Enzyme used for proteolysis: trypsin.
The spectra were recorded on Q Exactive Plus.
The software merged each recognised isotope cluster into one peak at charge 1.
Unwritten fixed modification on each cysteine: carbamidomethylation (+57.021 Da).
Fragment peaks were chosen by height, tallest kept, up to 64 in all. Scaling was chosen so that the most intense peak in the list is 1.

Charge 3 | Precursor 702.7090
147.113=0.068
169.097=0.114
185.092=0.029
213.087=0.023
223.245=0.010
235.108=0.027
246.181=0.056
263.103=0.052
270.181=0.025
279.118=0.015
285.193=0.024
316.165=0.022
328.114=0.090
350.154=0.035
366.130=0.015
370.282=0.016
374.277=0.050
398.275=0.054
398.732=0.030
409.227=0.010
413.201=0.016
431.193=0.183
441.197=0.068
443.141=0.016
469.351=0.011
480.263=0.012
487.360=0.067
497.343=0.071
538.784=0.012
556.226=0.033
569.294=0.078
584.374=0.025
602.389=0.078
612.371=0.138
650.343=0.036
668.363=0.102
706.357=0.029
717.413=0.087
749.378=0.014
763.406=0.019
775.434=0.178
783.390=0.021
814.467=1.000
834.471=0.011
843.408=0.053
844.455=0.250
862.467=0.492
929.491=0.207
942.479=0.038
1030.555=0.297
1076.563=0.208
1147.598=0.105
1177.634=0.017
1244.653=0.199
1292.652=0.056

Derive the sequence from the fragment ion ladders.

The 3+ precursor at m/z 702.7090 corresponds to a neutral mass of 2105.105 Da.

y series read C-terminus first; origin at water plus a proton (19.018):
y1 147.113: +128.095 = K
y2 246.181: +99.068 = V
y3 374.277: +128.096 = K
y4 487.360: +113.083 = L/I
y5 602.389: +115.029 = D
y6 717.413: +115.024 = D
y7 814.467: +97.054 = P
y8 929.491: +115.024 = D
y9 1076.563: +147.072 = F
y10 1147.598: +71.035 = A
y11 1244.653: +97.055 = P
Taking the last y ion from MH+ leaves 861.46 = an unread stretch

Here is the b series, read from the N-terminus and starting from a proton (1.007):
b? 285.193: +284.186 = possibly K + R (order not shown)
b? 398.275: +113.082 = L/I
b? 497.343: +99.068 = V
b? 612.371: +115.028 = D
b? 775.434: +163.063 = Y
b? 862.467: +87.033 = S
b? 1030.555: +168.088 = possibly A + P (order not shown)
b? 1177.634: +147.079 = F
b? 1292.652: +115.018 = D

The steps fix <284.186>LVDYSPAFDPDDLKVK, where a mass stands for residues that they leave open. Each L may be isoleucine.

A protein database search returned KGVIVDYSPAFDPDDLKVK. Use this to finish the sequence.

284.186: KGV, 284.185 by calculation
The peptide's calculated mass is 2105.104 Da.

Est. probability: 0.99
What each peak is: 147.11 (y(1)), 246.18 (y(2)), 374.28 (y(3)), 487.36 (y(4)), 602.39 (y(5)), 717.41 (y(6)), 814.47 (y(7)), 929.49 (y(8)), 1076.56 (y(9)), 538.78 (y(9)^2), 1147.60 (y(10)), 1244.65 (y(11)), 285.19 (b(3)), 398.28 (b(4)), 497.34 (b(5)), 612.37 (b(6)), 775.43 (b(7)), 862.47 (b(8)), 480.26 (b(9)^2), 1030.56 (b(10)), 1177.63 (b(11)), 1292.65 (b(12)), 469.35 (y(4)-H2O), 584.37 (y(5)-H2O), 398.73 (y(7)-H2O^2), 169.10 (b(2)-NH3), 844.46 (b(8)-H2O), 370.28 (a(4)), 834.47 (a(8)), 185.09 (internal SP), 213.09 (internal DP), 235.11 (internal FD-CO), 263.10 (internal FD), 270.18 (internal GVI), 316.17 (internal PAF), 328.11 (internal DPD), 366.13 (internal DYS), 431.19 (internal PAFD), 441.20 (internal PDDL), 443.14 (internal DPDD), 569.29 (internal PDDLK), 668.36 (internal PDDLKV)